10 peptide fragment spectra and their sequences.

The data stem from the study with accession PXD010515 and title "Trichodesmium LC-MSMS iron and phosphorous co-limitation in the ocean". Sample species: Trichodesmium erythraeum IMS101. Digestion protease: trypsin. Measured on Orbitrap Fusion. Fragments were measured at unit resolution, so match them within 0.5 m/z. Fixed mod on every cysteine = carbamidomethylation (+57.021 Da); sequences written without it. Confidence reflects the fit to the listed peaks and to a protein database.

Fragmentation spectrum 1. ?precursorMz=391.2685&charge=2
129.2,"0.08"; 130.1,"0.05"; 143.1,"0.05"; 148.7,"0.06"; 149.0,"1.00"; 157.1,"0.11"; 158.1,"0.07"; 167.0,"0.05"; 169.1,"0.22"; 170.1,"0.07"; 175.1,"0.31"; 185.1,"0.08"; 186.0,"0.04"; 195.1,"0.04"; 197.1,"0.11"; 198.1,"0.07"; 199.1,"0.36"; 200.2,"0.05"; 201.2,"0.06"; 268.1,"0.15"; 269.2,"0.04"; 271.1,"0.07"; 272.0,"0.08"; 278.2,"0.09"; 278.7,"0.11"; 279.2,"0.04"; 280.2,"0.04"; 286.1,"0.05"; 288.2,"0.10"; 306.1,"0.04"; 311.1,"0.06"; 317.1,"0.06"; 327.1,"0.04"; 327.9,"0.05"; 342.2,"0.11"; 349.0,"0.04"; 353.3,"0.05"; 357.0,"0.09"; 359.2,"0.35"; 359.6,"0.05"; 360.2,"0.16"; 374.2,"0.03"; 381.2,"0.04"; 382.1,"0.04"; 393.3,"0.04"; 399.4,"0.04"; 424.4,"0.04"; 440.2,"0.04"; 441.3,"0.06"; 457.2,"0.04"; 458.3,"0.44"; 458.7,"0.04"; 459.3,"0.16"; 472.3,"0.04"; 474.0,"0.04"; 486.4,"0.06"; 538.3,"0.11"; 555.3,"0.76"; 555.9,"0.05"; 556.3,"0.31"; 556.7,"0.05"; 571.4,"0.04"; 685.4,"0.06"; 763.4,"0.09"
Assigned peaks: 555.3 (y5) | 458.3 (y4) | 199.1 (a2) | 359.2 (y3) | 175.1 (y1) | 342.2 (y3-NH3) | 157.1 (y1-H2O) | 538.3 (y5-NH3) | 278.7 (y5++) | 288.2 (y2) | 271.1 (y2-NH3) | 441.3 (y4-NH3) | 306.1 (b3-H2O)
Sequence: IIPVAIR
Estimated confidence: 0.99
Could also be: n/a

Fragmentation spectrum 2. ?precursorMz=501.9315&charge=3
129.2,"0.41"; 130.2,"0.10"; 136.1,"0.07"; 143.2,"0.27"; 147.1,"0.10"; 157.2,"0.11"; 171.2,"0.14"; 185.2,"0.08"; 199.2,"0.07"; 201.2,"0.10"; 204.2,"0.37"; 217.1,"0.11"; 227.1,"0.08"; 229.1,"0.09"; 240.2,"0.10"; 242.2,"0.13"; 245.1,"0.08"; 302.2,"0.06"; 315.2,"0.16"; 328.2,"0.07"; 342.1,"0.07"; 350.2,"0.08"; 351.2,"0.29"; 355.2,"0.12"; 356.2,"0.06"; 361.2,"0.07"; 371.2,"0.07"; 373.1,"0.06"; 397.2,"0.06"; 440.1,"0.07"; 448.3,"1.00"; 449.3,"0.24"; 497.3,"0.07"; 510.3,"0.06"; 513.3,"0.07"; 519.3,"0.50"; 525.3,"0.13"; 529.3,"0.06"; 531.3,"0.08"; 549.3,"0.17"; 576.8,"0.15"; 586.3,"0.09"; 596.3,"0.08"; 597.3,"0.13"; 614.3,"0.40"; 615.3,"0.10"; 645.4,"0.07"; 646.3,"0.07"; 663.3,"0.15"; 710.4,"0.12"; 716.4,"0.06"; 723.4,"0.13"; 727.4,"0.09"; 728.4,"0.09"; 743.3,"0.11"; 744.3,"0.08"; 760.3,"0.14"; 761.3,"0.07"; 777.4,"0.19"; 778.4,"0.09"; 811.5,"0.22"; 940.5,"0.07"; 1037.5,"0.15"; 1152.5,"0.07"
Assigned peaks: 448.3 (y4) | 129.2 (y1-H2O) | 614.3 (b5) | 204.2 (y2) | 351.2 (y3) | 449.3 (y4 isotope) | 777.4 (y7) | 549.3 (y5) | 663.3 (y6) | 760.3 (y7-NH3) | 597.3 (b5-NH3) | 242.2 (b2) | 710.4 (b6-NH3) | 355.2 (b6-H2O++) | 147.1 (y1) | 615.3 (b5 isotope) | 727.4 (b6) | 586.3 (a5) | 778.4 (y7 isotope) | 531.3 (y5-H2O) | 596.3 (b5-H2O) | 645.4 (y6-H2O) | 761.3 (y7-NH3 isotope) | 371.2 (b3)
Sequence: IKEQDINNTPFGK
Estimated confidence: 0.99
Could also be: n/a

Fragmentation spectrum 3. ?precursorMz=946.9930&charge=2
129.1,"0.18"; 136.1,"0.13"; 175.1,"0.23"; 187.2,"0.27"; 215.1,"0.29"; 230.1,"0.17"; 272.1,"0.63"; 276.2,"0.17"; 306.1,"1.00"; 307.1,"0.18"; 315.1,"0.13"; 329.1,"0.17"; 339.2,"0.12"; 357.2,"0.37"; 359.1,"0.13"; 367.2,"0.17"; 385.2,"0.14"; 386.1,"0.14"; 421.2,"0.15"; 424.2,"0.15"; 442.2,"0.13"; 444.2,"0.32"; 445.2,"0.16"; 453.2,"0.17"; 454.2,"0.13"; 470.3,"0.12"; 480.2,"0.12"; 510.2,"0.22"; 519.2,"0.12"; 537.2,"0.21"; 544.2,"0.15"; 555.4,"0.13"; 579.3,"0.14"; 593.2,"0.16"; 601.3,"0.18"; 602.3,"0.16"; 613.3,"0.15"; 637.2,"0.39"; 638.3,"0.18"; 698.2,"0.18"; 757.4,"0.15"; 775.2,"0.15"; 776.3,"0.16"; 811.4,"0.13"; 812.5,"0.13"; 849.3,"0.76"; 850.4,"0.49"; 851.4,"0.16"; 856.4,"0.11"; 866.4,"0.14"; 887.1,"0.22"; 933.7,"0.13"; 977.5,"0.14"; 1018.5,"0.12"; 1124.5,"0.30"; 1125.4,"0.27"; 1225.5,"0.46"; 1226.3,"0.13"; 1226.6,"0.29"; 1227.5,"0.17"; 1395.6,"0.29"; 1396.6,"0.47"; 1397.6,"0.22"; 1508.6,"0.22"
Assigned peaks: 306.1 (y2) | 849.3 (y7) | 272.1 (b3) | 850.4 (y7 isotope) | 1225.5 (y10) | 637.2 (y5) | 357.2 (a4) | 1124.5 (y9) | 1395.6 (y12) | 215.1 (b2) | 187.2 (a2) | 1125.4 (y9 isotope) | 175.1 (y1) | 1508.6 (y13) | 537.2 (b6-H2O) | 638.3 (y5 isotope) | 698.2 (y12++) | 367.2 (b4-H2O) | 613.3 (y10++) | 421.2 (y3) | 977.5 (y8) | 385.2 (b4) | 555.4 (b6) | 811.4 (y14++) | 480.2 (b5-H2O or y8-H2O++) | 470.3 (a5) | 519.2 (y4-NH3)
Sequence: TIGLLGLTFKPDTDDMR
Estimated confidence: 0.99
Could also be: n/a

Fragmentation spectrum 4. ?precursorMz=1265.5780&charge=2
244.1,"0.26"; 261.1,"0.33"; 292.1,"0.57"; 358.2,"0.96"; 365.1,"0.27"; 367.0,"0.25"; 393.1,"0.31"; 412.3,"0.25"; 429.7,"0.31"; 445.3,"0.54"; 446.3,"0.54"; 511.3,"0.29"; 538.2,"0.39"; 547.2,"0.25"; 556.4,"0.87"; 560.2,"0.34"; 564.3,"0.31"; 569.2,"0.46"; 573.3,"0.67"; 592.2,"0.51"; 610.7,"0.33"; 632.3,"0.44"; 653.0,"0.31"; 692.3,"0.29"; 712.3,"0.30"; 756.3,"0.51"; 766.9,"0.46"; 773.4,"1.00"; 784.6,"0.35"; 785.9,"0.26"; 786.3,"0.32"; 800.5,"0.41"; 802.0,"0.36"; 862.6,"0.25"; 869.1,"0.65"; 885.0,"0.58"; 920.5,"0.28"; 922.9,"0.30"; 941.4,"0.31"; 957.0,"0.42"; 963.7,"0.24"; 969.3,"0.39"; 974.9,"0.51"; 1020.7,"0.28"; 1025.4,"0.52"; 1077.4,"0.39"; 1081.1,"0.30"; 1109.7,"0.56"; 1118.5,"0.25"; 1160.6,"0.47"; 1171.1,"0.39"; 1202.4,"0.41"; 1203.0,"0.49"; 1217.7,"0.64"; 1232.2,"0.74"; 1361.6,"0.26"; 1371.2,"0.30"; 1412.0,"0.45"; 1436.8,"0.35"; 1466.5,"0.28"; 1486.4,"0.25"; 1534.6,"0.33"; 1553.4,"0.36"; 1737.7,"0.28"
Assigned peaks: 773.4 (y7) | 358.2 (y3) | 573.3 (y5) | 445.3 (y4) | 261.1 (y2) | 564.3 (b5) | 692.3 (b6) | 920.5 (y8) | 1737.7 (y16) | 365.1 (b3) | 244.1 (y2-NH3) | 1361.6 (y12-NH3) | 1118.5 (y10-NH3) | 547.2 (b5-NH3)
Sequence: SNYQAQTGQSSQDTNFTVQSPNK
Estimated confidence: 0.90
Could also be: n/a

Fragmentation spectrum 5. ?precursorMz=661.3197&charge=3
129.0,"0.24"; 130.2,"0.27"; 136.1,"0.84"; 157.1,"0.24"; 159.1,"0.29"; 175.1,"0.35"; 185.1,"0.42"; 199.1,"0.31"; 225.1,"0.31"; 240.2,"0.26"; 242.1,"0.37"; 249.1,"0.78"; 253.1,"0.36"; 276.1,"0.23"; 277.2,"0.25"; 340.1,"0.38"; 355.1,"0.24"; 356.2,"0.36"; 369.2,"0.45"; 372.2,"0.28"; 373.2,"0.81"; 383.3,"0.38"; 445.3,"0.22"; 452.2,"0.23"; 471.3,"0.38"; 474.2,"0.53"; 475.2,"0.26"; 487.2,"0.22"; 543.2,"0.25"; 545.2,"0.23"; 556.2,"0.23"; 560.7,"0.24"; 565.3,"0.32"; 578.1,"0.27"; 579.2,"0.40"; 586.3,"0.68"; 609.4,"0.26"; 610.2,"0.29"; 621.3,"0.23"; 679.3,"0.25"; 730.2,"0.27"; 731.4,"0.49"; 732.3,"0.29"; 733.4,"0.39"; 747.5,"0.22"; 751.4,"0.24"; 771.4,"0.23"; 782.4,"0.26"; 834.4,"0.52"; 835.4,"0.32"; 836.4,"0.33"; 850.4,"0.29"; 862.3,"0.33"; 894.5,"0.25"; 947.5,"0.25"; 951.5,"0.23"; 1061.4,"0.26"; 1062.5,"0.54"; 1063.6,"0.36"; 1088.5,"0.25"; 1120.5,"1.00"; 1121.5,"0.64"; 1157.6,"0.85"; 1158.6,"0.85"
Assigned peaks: 1120.5 (y9) | 136.1 (immonium Y) | 373.2 (y3) | 249.1 (a2) | 1121.5 (y9 isotope) | 474.2 (y4) | 731.4 (y6) | 175.1 (y1) | 862.3 (b7) | 159.1 (immonium W) | 732.3 (y6 isotope) | 730.2 (y12++) | 609.4 (y10-H2O++) | 277.2 (b2) | 1088.5 (b9) | 894.5 (y7) | 157.1 (y1-H2O) | 355.1 (y3-H2O) | 560.7 (y9++) | 545.2 (b9++) | 276.1 (y2) | 487.2 (y12+++) | 747.5 (b6)
Sequence: LYVFSHDPEYAWTPTR
Estimated confidence: 0.99
Could also be: n/a

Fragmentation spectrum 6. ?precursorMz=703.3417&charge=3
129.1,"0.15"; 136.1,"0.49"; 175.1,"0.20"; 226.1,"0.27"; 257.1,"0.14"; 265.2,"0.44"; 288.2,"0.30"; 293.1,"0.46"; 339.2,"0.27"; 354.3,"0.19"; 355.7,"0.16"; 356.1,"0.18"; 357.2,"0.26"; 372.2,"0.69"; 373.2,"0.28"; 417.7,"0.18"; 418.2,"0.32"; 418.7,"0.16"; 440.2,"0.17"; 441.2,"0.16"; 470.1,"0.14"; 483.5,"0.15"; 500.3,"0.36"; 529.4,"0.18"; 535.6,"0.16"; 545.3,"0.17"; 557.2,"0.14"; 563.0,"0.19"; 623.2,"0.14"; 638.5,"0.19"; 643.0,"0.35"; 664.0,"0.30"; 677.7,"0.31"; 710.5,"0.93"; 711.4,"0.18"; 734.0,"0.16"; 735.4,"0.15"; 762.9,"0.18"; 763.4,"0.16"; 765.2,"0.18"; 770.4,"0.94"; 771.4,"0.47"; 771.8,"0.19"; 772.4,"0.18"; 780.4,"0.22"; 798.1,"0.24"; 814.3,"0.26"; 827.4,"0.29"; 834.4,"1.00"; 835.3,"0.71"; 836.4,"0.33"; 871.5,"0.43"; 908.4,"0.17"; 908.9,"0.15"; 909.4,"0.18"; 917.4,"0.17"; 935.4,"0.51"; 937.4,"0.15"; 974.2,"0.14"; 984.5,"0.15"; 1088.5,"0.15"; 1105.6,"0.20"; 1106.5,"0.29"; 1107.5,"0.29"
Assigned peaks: 710.5 (y6) | 372.2 (y3) | 136.1 (immonium Y) | 293.1 (b2) | 265.2 (a2) | 500.3 (y4) | 827.4 (y15++) | 711.4 (y6 isotope) | 908.4 (y16++ or b16-H2O++) | 917.4 (b16++) | 734.0 (y13++) | 355.7 (y6++) | 129.1 (y1-H2O) | 557.2 (a4) | 257.1 (y2-H2O)
Sequence: YEYEGHGKDDGFPIKPQK
Estimated confidence: 0.90
Could also be: n/a

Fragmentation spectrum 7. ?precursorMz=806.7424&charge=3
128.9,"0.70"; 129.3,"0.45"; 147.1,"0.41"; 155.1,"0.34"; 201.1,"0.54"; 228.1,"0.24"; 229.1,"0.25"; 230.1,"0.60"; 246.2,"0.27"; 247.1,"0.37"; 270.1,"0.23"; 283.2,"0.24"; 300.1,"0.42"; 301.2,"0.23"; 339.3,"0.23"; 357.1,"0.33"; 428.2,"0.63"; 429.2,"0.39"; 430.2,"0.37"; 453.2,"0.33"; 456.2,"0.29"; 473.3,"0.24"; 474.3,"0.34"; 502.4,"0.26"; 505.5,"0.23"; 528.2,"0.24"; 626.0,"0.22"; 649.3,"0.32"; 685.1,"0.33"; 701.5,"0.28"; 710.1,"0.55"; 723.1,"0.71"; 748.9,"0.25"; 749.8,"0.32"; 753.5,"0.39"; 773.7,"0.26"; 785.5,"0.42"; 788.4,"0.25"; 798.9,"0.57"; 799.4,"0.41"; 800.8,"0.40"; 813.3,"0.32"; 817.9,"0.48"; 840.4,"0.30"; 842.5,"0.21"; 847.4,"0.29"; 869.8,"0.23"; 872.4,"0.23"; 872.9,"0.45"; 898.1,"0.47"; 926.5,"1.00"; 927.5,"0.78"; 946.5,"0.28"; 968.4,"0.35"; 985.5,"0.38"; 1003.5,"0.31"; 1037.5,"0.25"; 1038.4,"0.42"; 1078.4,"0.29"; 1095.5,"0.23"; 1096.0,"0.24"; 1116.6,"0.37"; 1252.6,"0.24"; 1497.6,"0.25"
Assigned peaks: 926.5 (y8) | 230.1 (b2) | 798.9 (y14++) | 147.1 (y1) | 800.8 (parent-H2O+++) | 474.3 (y4) | 649.3 (b17+++) | 456.2 (y4-H2O) | 1078.4 (b19-H2O++ or b19-NH3++) | 701.5 (y6) | 246.2 (y2) | 229.1 (y2-NH3) | 748.9 (y13++) | 1037.5 (b9 or b18++) | 228.1 (y2-H2O) | 283.2 (b3-H2O) | 1095.5 (y19++)
Sequence: TKAEVFFVDSACHPQNIEVVK
Estimated confidence: 0.99
Could also be: n/a

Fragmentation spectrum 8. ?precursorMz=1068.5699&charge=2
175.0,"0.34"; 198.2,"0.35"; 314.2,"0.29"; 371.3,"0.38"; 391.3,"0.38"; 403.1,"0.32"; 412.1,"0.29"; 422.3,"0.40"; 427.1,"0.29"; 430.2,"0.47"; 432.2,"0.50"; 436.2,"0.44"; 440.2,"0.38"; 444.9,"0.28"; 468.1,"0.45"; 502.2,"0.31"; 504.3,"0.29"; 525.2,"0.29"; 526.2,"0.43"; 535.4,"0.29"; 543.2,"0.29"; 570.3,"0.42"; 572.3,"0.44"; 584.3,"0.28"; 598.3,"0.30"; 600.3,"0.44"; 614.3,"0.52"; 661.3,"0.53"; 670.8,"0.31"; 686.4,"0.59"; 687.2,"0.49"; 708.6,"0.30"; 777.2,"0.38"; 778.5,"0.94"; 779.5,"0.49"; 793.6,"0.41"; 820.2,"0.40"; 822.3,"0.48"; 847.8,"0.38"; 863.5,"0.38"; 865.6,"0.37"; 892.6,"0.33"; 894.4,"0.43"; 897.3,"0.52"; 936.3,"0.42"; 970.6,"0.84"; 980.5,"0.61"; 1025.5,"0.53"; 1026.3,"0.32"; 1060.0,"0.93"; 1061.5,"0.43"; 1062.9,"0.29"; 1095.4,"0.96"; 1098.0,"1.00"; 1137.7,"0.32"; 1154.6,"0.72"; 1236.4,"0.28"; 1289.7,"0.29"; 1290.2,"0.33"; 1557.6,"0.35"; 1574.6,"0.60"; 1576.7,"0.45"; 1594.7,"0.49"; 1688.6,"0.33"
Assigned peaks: 778.5 (y7) | 1060.0 (parent-H2O++) | 980.5 (y9) | 779.5 (y7 isotope) | 430.2 (b4) | 793.6 (b7) | 863.5 (b8-NH3) | 865.6 (y8) | 412.1 (b4-H2O) | 525.2 (b5-H2O) | 543.2 (b5) | 584.3 (y5)
Sequence: QTAEIIHSYLDSPPPVQIK
Estimated confidence: 0.90
Could also be: n/a

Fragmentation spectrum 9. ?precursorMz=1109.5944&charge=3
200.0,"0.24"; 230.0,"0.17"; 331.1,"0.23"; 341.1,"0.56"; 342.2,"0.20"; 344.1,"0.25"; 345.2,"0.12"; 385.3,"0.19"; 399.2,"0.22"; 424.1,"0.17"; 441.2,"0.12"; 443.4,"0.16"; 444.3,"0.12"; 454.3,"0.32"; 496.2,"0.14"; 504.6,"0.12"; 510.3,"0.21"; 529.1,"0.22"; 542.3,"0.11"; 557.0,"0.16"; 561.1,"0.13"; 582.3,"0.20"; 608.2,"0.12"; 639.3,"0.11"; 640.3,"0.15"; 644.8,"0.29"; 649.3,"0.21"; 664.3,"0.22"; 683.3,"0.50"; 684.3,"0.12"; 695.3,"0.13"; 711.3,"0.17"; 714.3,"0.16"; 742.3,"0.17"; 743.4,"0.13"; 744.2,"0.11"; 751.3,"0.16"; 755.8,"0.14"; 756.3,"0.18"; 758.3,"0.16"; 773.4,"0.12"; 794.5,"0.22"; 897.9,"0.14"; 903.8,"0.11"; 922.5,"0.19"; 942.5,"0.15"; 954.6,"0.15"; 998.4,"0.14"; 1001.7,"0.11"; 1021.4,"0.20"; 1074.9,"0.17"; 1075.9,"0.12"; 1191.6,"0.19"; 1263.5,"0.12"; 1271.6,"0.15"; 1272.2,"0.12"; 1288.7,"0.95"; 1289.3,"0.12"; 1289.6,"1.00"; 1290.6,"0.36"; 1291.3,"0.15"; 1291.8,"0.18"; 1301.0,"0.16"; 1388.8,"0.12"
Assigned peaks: 1288.7 (y12) | 341.1 (b3) | 683.3 (b6) | 454.3 (b4) | 644.8 (y12++) | 794.5 (y7) | 582.3 (b5) | 1021.4 (y9) | 1191.6 (y11) | 922.5 (y8) | 695.3 (y6) | 684.3 (b6 isotope)
Sequence: (ac)-VAQLQTPSLSVPSDLPYTVPGLVQVFTSGQR
Estimated confidence: 0.90
Could also be: n/a

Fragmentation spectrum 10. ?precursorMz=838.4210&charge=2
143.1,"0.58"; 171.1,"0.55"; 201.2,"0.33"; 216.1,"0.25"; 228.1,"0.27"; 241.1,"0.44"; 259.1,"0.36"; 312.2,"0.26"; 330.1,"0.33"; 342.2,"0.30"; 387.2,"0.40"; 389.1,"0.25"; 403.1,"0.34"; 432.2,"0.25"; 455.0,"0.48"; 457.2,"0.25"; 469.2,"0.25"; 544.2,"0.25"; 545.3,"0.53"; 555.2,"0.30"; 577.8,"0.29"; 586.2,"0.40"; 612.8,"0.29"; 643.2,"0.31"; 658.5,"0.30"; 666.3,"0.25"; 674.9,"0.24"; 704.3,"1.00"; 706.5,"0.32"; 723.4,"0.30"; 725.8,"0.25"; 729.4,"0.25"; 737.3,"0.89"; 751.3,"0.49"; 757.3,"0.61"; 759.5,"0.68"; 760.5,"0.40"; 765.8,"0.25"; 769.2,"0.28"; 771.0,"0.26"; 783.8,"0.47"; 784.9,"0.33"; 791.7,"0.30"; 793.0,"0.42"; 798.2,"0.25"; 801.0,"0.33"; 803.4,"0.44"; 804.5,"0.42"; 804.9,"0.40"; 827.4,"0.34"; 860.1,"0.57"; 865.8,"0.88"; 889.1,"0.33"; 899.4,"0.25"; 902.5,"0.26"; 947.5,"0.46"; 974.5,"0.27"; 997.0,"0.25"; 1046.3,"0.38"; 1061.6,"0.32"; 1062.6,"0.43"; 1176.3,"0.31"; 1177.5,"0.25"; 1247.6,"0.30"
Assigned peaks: 759.5 (y7) | 143.1 (a2) | 171.1 (b2) | 545.3 (y5) | 760.5 (y7 isotope) | 1061.6 (y10) | 658.5 (y6) | 1247.6 (y12) | 974.5 (y9) | 228.1 (y2-H2O) | 899.4 (b9-H2O) | 432.2 (y4)
Sequence: AVEEADSSQTLIDAVK
Estimated confidence: 0.90
Could also be: n/a